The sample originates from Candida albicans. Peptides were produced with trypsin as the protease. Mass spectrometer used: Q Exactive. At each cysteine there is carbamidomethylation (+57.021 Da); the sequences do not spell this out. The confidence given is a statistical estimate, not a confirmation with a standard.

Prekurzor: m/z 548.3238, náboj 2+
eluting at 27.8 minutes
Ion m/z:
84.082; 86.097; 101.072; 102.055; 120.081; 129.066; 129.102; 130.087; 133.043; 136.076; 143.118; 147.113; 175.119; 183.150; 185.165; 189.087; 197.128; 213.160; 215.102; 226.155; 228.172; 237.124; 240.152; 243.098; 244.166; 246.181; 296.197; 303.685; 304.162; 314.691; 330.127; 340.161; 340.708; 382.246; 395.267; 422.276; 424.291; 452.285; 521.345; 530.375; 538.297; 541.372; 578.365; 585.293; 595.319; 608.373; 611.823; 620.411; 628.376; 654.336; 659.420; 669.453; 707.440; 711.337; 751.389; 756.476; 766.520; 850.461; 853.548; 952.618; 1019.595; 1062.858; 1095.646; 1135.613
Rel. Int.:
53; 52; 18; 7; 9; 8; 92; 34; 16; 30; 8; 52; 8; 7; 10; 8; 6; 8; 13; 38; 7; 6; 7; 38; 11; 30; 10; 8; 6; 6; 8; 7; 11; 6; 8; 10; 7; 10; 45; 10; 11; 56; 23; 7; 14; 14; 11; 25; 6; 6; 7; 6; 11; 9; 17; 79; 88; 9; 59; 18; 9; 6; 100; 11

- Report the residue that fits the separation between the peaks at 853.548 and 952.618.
  Difference 99.070, in line with valine (V) (residue mass 99.068).

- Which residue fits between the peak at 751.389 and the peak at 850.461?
  Peak-to-peak difference 99.072; matches valine (V), residue mass 99.068.

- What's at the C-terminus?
  K (lysine).

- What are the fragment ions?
  84.082 [K-NH3 immonium]; 129.102 [y1-H2O]; 130.087 [y1-NH3]; 147.113 [y1]; 215.102 [a2]; 228.172 [y2-H2O]; 243.098 [b2]; 246.181 [y2]; 296.197 [internal PVV]; 330.127 [b3]; 395.267 [internal PVVV]; 422.276 [internal PKPV]; 424.291 [internal KPVV]; 521.345 [internal PKPVV]; 541.372 [y5]; 620.411 [internal PKPVVV]; 669.453 [y6]; 751.389 [b7]; 766.520 [y7]; 850.461 [b8]; 853.548 [y8]; 952.618 [y9]; 1095.646 [precursor]

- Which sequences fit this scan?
  1) [+27.9949]-DVSPKPVVVK (confidence 85%)

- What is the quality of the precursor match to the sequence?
  Error -0.5 ppm vs. calculated m/z 548.3241.

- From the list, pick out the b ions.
  b2, b3, b7 and b8.

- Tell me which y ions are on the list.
  y1, y2, y5, y6, y7, y8 and y9.

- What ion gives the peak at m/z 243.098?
  Ion: b2. m/z: 243.098. Corresponds to the first 2 residues (DV), charge 1+.